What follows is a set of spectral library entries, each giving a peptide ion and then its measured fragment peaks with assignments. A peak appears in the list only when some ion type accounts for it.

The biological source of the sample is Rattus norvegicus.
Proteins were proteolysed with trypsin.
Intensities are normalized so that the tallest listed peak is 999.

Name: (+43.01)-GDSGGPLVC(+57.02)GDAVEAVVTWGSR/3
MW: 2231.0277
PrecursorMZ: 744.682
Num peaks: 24
101.035 493 b1
102.055 229 imm. E
133.043 263 imm. C(cam)
155.081 126 GP internal
159.091 326 imm. W
175.119 368 y1
183.149 476 PL-CO internal
211.143 267 PL internal
212.102 210 GGP internal
216.061 388 b2
285.082 361 b3-H2O
319.170 277 y3
333.084 399 C(+57.02)GD internal
342.104 389 b4-H2O
399.124 252 b5-H2O
404.122 230 C(+57.02)GDA internal
417.135 279 b5
505.250 482 y4
606.298 661 y5
705.365 999 y6
804.431 311 y7
875.470 619 y8
1004.514 545 y9
1506.690 200 y14
Estimated confidence: 90%

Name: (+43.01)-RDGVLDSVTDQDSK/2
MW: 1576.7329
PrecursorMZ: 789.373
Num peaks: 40
101.071 121 imm. Q
129.102 703 y1-H2O
130.086 333 y1-NH3
147.112 490 y1
157.097 142 GV internal
200.114 97 b1
201.124 59 VT internal
216.134 223 y2-H2O
217.081 98 TD internal
234.144 999 y2
244.092 136 DQ internal
298.114 82 b2-NH3
315.140 116 b2
316.150 82 LDS internal
349.171 263 y3
355.136 111 b3-NH3
444.208 210 VTDQ internal
454.203 58 b4-NH3
459.218 103 y4-H2O
460.166 89 TDQD internal
460.203 210 y4-NH3
471.229 103 b4
477.229 183 y4
584.315 112 b5
592.255 106 y5
682.313 260 b6-NH3
693.302 149 y6
699.340 388 b6
768.367 176 b7-H2O
769.347 57 b7-NH3
780.859 242 prec-NH3(2+)
786.372 166 b7
857.446 127 a8
879.403 114 y8
885.440 156 b8
986.486 87 b9
1084.488 297 b10-NH3
1101.514 219 b10
1327.574 233 b12-NH3
1344.603 121 b12
Estimated confidence: 90%

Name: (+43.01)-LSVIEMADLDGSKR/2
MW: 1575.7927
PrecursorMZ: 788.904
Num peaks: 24
129.102 601 a1
157.097 471 b1
159.112 158 SV-CO internal
175.119 510 y1
187.107 142 SV internal
215.138 100 IE-CO internal
226.118 518 b2-H2O
243.133 188 IE internal
244.129 630 b2
282.182 72 SVI-H2O internal
300.191 91 SVI internal
315.202 118 a3
325.186 999 b3-H2O
343.197 656 b3
430.239 105 y4-NH3
447.266 758 y4
456.282 192 b4
562.292 98 y5
675.376 456 y6
861.440 392 y8
992.481 472 y9
1103.506 126 y10-H2O
1121.524 521 y10
1234.605 476 y11
Estimated confidence: 90%

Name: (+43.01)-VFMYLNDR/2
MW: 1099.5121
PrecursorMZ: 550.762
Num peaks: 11
115.087 697 a1
120.081 999 imm. F
136.075 122 imm. Y
143.081 460 b1
175.118 313 y1
290.149 269 b2
387.161 65 y3-NH3
517.271 164 y4
680.333 317 y5
811.372 183 b6
958.439 125 y7
Estimated confidence: 90%